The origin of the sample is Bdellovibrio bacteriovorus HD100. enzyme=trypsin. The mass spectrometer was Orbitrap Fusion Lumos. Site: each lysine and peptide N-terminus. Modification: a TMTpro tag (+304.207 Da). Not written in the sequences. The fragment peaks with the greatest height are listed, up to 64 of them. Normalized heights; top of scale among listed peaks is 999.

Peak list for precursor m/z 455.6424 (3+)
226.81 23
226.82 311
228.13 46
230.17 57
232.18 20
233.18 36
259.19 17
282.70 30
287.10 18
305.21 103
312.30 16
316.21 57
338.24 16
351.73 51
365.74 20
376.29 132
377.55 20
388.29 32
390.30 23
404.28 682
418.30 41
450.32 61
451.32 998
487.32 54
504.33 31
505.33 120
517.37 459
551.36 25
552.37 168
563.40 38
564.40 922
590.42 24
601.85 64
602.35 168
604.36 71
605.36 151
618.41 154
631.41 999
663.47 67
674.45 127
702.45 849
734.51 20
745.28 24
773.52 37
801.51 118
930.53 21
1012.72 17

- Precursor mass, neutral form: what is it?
  1363.905 Da, i.e. (m/z − 1.00728) × 3.

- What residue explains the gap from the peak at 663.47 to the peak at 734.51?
  It works out to 71.04, which fits alanine (A) (residue mass 71.04).

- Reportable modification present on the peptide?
  None.

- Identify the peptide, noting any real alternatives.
  VINAVIK
Estimated confidence: secure, 99%

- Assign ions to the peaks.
  631.41 b_3
451.32 y_1
564.40 y_2
702.45 b_4
404.28 b_1
517.37 b_2
376.29 a_1
674.45 a_4
801.51 b_5
305.21 whole tag
663.47 y_3
228.13 int(IN)
773.52 a_5
282.70 y_2(2+)
734.51 y_4